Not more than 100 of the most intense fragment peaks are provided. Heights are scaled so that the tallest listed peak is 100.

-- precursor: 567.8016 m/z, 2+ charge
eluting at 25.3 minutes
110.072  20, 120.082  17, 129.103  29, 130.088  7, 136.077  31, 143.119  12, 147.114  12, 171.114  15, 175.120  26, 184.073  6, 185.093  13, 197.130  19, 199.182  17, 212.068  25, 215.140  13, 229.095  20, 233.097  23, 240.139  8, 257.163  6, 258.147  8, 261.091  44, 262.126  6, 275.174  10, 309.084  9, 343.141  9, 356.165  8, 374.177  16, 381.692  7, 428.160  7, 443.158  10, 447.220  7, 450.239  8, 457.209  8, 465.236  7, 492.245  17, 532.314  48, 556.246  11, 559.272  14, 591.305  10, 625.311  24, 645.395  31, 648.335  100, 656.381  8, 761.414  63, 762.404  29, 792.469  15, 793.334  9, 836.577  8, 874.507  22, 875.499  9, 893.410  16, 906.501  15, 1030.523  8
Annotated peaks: F immonium (120.082); y1-H2O (129.103); y1-NH3 (130.088); y1 (147.114); b2-NH3 (212.068); b2 (229.095); y2-H2O (257.163); y2-NH3 (258.147); y2 (275.174); b3 (343.141); y5 (532.314); y6 (645.395); y7 (792.469)
Call: NNNFLGSIQK (almost certain, 99%)
Molecular formula: C49H79N15O16
Monoisotopic mass: 1133.5829 Da
Bonds covered: 6 of 9
Protein: Heterodisulfide reductase subunit C (SAMN02745219_00922, A0A1M6DI86)
Protein positions: 118-127
Precursor neutral mass: 1133.589 Da
Peptide ends: one end was not made by the enzyme
Stretches of unproven order: G6-I8

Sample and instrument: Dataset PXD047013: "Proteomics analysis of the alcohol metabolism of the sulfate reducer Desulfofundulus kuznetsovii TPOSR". Taxon: Desulfofundulus sp. TPOSR. Sample conditions: strain: TPOSR (DSM 110707); genome: GCF_011393055.1; material: cells; treatment: lactate (20 mM) as electron donor; time: mid-exponential phase. Digestion of the proteins employed trypsin. Measured on Orbitrap Exploris 480 (HCD).